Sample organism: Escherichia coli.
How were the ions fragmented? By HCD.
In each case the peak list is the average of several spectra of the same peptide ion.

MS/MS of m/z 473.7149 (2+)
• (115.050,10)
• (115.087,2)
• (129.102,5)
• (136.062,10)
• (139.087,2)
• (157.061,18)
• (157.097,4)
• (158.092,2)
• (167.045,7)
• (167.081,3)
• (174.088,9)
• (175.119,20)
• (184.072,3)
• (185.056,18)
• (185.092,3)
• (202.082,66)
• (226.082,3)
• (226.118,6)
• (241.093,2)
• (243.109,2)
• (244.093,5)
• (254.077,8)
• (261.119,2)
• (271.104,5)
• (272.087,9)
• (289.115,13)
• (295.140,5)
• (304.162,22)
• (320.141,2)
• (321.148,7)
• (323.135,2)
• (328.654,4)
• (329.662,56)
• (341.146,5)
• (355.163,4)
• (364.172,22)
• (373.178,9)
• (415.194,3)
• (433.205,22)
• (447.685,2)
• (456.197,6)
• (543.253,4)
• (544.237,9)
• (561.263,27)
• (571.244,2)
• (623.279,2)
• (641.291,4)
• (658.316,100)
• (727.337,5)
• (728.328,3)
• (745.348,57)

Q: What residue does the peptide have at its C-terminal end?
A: Arginine, written R.

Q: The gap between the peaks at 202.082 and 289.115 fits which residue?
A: The match is serine (S): gap 87.033, residue mass 87.032.

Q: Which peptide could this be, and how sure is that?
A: SNSPQEER
How sure: confident

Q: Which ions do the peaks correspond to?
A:
658.32 y5
202.08 b2
745.35 y6
329.66 y5^2
561.26 y4
364.17 y6-H2O^2
304.16 y2
433.21 y3
175.12 y1
185.06 b2-NH3
289.12 b3
174.09 a2
373.18 y6^2
544.24 y4-NH3
272.09 b3-NH3
321.15 y5-NH3^2
226.12 PQ internal
271.10 b3-H2O
727.34 y6-H2O
157.10 SP-CO internal
641.29 y5-NH3
543.25 y4-H2O
355.16 PQE internal
167.08 SP-H2O internal
415.19 y3-H2O
184.07 b2-H2O
728.33 y6-NH3
185.09 SP internal
261.12 a3
158.09 y1-NH3

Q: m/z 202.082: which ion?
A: The annotation at m/z 202.082 is b2, which stands for the first 2 residues (SN), charge 1+.

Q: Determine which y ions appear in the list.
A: y1, y2, y3, y4, y5 and y6.

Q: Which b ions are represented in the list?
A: b2 and b3.

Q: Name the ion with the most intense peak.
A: The signal at m/z 658.316 is annotated y5: the last 5 residues (PQEER), charge 1+.